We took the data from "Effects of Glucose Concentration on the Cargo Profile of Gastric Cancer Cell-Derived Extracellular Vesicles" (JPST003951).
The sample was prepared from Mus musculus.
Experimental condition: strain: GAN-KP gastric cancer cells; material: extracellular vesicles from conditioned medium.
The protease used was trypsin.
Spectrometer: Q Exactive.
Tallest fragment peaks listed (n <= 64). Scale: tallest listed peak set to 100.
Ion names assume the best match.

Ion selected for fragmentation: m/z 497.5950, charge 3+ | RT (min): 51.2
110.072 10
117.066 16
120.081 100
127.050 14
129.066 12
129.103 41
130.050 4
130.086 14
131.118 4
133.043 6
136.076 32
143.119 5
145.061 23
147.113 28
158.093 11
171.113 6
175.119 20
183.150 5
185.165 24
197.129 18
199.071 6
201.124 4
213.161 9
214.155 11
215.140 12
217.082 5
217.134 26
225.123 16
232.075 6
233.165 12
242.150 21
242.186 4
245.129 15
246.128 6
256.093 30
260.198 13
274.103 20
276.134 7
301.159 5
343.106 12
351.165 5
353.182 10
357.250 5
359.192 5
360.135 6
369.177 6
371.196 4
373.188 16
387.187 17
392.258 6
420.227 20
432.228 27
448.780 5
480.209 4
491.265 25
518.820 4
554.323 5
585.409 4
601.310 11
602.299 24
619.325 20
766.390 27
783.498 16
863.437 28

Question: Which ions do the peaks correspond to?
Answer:
m/z 147.113: y1 +K
m/z 260.198: y2 +L
m/z 420.227: y3 +C[Carbamidomethyl]
m/z 491.265: y4 +A
m/z 619.325: y5 +Q
m/z 766.390: y6 +F
m/z 863.437: y7 +P
m/z 432.228: y7^2
m/z 145.061: b2 +GS
m/z 274.103: b3 +E
m/z 387.187: b4 +L
m/z 129.103: y1-H2O
m/z 130.086: y1-NH3
m/z 242.186: y2-H2O
m/z 602.299: y5-NH3
m/z 127.050: b2-H2O
m/z 256.093: b3-H2O
m/z 369.177: b4-H2O
m/z 117.066: a2
m/z 359.192: a4
m/z 199.071: internal SE-H2O
m/z 214.155: internal LQ-CO
m/z 217.082: internal SE
m/z 217.134: internal PF-CO
m/z 232.075: internal AC[Carbamidomethyl]
m/z 242.150: internal LQ
m/z 245.129: internal PF
m/z 276.134: internal FQ
m/z 360.135: internal QAC[Carbamidomethyl]
m/z 373.188: internal PFQ
m/z 120.081: Imm-F
m/z 133.043: Imm-C(cam)

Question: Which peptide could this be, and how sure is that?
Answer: GSELQLPFQAC[Carbamidomethyl]LK (confident, 99%)

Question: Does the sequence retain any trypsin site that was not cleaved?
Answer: There are none.